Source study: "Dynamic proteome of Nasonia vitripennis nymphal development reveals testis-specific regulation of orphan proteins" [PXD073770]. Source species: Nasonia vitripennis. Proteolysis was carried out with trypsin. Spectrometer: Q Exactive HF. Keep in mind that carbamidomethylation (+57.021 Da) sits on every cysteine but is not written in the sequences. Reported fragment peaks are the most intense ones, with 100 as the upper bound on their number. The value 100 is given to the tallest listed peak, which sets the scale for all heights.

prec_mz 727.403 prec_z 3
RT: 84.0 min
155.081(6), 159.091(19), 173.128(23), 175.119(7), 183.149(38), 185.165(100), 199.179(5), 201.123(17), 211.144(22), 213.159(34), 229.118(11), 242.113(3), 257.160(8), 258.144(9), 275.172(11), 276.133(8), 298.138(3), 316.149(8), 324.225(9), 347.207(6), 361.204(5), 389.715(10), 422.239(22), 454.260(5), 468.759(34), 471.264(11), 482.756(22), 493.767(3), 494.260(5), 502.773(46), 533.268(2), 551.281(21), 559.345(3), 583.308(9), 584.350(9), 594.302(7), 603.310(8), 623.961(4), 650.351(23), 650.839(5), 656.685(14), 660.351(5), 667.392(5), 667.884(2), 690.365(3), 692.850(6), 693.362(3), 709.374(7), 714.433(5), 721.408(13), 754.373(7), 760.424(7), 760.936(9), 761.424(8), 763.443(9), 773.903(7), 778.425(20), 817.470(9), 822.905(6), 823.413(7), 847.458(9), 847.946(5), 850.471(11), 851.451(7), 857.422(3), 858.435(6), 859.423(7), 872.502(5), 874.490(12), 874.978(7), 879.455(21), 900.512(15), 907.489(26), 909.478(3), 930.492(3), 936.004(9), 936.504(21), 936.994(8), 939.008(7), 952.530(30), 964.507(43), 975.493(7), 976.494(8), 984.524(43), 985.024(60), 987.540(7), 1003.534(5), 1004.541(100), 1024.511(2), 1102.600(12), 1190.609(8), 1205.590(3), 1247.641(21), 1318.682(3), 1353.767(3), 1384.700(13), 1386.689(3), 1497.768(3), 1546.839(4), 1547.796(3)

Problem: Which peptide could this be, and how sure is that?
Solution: VLPLLM(ox)LHGWPGSIVEFQK (prob. 99%)

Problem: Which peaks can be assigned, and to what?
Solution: 185.165 a2 | 1004.541 y9 | 985.024 y17++ M+1 | 502.773 y9++ | 984.524 y17++ | 183.149 internal-LP-CO | 213.159 b2 | 952.530 y17-CH4SO++ | 907.489 y8 | 173.128 internal-SI-CO | 650.351 y5 | 211.144 internal-LP | 422.239 y3 | 1247.641 y11 | 879.455 y15++ | 551.281 y4 | 159.091 imm. W | 201.123 internal-SI | 656.685 y17+++ | 1384.700 y12 | 721.408 internal-PLLM(ox)LH | 229.118 internal-VE | 471.264 internal-PLLM(ox) | 850.471 y7 | 275.172 y2 | 936.004 y16++ | 847.458 y15-CH4SO++ | 258.144 y2-NH3 | 584.350 internal-PLLM(ox)L | 324.225 internal-LPL | 583.308 internal-PGSIVE | 763.443 y6 | 1190.609 y10 | 276.133 internal-FQ | 257.160 y2-H2O | 823.413 y14++ M+1 | 155.081 internal-PG | 692.850 y12++ | 822.905 y14++ | 494.260 y9-NH3++ | 242.113 internal-PGS | 493.767 y9-H2O++ | 1353.767 b13-CH4SO | 1497.768 y13 | 533.268 y4-H2O